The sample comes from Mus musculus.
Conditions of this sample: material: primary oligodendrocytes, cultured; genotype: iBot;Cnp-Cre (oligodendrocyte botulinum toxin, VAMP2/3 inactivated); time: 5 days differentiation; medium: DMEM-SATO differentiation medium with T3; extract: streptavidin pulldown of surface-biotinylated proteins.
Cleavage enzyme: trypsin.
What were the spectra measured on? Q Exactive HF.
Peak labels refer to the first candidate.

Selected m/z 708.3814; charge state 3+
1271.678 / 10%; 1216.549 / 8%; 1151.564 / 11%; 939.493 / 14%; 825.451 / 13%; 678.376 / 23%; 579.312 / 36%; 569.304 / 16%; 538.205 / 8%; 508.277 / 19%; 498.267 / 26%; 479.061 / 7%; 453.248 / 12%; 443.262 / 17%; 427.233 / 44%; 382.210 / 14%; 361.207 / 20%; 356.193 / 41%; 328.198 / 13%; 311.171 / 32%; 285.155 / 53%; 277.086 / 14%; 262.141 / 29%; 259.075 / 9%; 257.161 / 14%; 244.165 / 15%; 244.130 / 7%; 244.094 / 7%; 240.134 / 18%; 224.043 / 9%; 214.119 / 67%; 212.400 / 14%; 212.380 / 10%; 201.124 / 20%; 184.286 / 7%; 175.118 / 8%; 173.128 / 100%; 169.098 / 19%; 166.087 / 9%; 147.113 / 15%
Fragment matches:
ion	m/z
y1 +K	147.11
y5	443.26
b3 +AAA	214.12
b4 +A	285.16
b5 +A	356.19
b6 +A	427.23
b7 +A	498.27
b8 +A	569.30
y3-H2O	257.16
y4-H2O	328.20
internal-PAA	240.13
Rank 1: AAAAAAAAAAAAAAAGAAGKETPAAGK - probable, 90%
Monoisotopic mass: 2122.1131 Da
Cleavages seen: 8 of 26
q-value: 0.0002
Protein's organism: Mus musculus
Measured neutral mass: 2122.122 Da
Residues the ladder does not order: A9-T22, P23-G26
Probably co-isolated: TVM(ox)ENFVAFVDK (2+, m/z 708.35): b2 201.12, y2 262.14, y3 361.21, y4 508.28, y5 579.31, y7 825.45, y8 939.49